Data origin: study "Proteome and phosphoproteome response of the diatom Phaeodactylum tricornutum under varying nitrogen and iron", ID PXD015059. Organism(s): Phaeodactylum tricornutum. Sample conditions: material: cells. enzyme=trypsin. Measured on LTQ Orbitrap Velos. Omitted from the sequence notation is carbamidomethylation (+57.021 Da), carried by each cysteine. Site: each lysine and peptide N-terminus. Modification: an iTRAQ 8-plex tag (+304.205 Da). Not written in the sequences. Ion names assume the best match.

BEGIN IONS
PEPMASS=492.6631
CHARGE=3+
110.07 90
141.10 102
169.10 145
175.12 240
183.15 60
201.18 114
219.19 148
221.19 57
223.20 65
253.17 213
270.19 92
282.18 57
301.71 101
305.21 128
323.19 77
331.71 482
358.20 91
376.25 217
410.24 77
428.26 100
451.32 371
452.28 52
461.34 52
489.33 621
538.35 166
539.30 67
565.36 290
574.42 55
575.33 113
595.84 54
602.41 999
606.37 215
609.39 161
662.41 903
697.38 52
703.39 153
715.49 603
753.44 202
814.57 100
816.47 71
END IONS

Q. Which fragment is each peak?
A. 305.21 [whole tag], 323.19 [y3-NH3(2+)], 331.71 [y3(2+)], 376.25 [b1], 451.32 [y1], 461.34 [a2], 489.33 [b2], 565.36 [y2], 574.42 [a3], 602.41 [b3], 662.41 [y3], 715.49 [b4], 814.57 [b5]

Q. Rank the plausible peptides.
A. AIILVPNK 0.99